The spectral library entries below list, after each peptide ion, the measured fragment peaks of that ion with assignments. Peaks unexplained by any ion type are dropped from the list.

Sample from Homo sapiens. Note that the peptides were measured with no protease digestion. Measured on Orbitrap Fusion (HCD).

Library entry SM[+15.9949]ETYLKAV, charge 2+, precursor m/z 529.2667
(84.045, 23) [imm. E-H2O] (84.081, 68) [imm. K-NH3] (86.097, 100) [imm. L/I]
(118.087, 46) [y1] (136.076, 42) [imm. Y] (171.077, 21) [b2-CH4SO]
(189.125, 35) [y2] (235.077, 61) [b2] (317.221, 26) [y3]
(430.307, 15) [y4] (470.729, 25) [b8^2+] (694.418, 16) [y6]
(823.464, 29) [y7]
Estimated confidence: secure

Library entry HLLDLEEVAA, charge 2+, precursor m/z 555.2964
(84.044, 12) [imm. E-H2O] (86.096, 32) [imm. L/I] (102.055, 24) [imm. E]
(110.071, 38) [imm. H] (143.118, 7) [VA-CO internal] (161.092, 42) [y2]
(171.113, 8) [VA internal] (223.156, 29) [a2] (251.151, 39) [b2]
(346.224, 10) [b3-H2O] (425.720, 10) [b7^2+] (475.254, 61) [b8^2+]
(479.262, 20) [b4] (510.772, 57) [b9^2+] (564.351, 6) [a5]
(592.346, 20) [b5] (721.388, 30) [b6] (850.430, 100) [b7]
(949.498, 59) [b8]
Estimated confidence: secure

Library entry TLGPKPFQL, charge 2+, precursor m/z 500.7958
(84.044, 14) [imm. Q-NH3] (84.081, 27) [imm. K-NH3] (86.096, 88) [imm. L/I]
(101.071, 20) [imm. Q] (120.081, 52) [imm. F] (127.087, 9) [GP-CO internal]
(132.102, 24) [y1] (155.082, 8) [GP internal] (187.144, 100) [a2]
(215.139, 34) [b2] (226.155, 8) [PK internal] (242.150, 9) [y2-H2O]
(243.134, 9) [y2-NH3] (283.177, 9) [GPK internal] (435.248, 28) [b8^2+]
(492.283, 11) [precursor-NH3^2+] (504.282, 10) [y4] (729.424, 8) [y6]
(741.437, 14) [b7] (769.425, 13) [y7-NH3] (786.450, 51) [y7]
(869.489, 23) [b8]
Estimated confidence: secure